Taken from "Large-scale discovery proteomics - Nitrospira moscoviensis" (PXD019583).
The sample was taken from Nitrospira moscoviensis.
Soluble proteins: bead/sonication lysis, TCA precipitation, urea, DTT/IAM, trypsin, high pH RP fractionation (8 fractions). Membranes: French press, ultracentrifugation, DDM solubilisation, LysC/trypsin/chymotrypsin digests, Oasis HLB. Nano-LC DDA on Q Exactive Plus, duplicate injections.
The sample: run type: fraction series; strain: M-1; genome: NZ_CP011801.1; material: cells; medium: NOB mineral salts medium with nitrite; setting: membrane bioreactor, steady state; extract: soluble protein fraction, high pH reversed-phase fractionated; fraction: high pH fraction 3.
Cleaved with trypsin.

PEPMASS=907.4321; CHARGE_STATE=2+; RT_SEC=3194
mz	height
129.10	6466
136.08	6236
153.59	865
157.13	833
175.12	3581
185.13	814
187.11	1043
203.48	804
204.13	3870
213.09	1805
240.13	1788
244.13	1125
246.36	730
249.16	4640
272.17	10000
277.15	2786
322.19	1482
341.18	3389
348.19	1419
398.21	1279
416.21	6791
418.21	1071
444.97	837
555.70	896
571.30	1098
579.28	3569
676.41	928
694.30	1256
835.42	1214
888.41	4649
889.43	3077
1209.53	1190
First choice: YLAEKETWVDYPDKG
Match confidence: 99%
Modified residues: none; Calculated mass: 1812.8570 Da; Mass error: -4.1 ppm; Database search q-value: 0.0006; From protein: Uncharacterized protein (NITMOv2_0635, A0A0K2G7X3); Residues: 91-105; Measured neutral mass: 1812.850 Da; Order not fixed by the main ion series: Y1-L2, E4-K5, E6-T7, W8-V9, P12-D13, K14-G15
Fragment annotation: y4 (416.21) | Y immonium (136.08) | a2 (249.16) | y2 (204.13) | y5 (579.28) | int PDK (341.18) | b2 (277.15) | int PD (213.09) | b3 (348.19) | y4-H2O (398.21) | y6 (694.30) | b7 (835.42) | y10 (1209.53) | int DK (244.13) | b7++ (418.21) | y2-NH3 (187.11) | int LA-CO (157.13) | int LA (185.13)